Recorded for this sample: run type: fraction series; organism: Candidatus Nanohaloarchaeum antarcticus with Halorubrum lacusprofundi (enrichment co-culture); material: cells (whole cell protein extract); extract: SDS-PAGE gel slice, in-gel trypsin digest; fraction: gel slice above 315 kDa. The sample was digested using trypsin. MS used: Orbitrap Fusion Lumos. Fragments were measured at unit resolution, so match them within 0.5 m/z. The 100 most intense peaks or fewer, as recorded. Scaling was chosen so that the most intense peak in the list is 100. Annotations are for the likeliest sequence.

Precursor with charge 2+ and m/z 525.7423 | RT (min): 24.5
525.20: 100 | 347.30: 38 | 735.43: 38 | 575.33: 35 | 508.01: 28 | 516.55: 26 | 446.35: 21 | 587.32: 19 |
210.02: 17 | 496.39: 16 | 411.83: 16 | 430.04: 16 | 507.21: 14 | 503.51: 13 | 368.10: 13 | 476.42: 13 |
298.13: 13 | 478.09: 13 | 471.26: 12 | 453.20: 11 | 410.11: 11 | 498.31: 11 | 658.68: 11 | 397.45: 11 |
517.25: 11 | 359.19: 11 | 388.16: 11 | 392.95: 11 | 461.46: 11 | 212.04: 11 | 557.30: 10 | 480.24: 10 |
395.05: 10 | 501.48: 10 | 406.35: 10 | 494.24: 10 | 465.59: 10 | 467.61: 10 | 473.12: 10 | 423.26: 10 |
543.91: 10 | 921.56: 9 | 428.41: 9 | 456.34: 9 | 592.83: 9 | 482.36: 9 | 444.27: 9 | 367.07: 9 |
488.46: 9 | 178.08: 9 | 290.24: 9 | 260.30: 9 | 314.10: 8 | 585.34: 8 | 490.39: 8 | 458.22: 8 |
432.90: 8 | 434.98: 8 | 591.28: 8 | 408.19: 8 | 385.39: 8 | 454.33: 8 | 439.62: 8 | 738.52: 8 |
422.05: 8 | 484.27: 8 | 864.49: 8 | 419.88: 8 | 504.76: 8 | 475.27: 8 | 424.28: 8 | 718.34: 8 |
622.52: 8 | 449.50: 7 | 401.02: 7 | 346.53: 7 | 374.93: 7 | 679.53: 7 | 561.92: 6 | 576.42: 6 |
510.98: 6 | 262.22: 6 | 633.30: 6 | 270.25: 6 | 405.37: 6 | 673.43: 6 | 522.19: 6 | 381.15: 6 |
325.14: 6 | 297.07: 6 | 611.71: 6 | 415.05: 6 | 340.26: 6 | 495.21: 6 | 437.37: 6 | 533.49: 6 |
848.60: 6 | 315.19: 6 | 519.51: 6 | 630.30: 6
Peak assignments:
| m/z | ion |
|---|---|
| 260.30 | y2 +LK |
| 347.30 | y3 +S |
| 446.35 | y4 +V |
| 575.33 | y5 +E |
| 735.43 | y6 +C(cam) |
| 864.49 | y7 +E |
| 921.56 | y8 +G |
| 298.13 | b3-H2O |
| 458.22 | b4-H2O |
| 516.55 | precursor-H2O 2+ |
| 576.42 | y5 isotope |
Best match: EGEC(cam)EVSLK (secure)
Modified residues: carbamidomethylation on C4
Molecular formula: C42H71N11O18S
Mass error: +0.1 ppm
Bond coverage: 7 of 8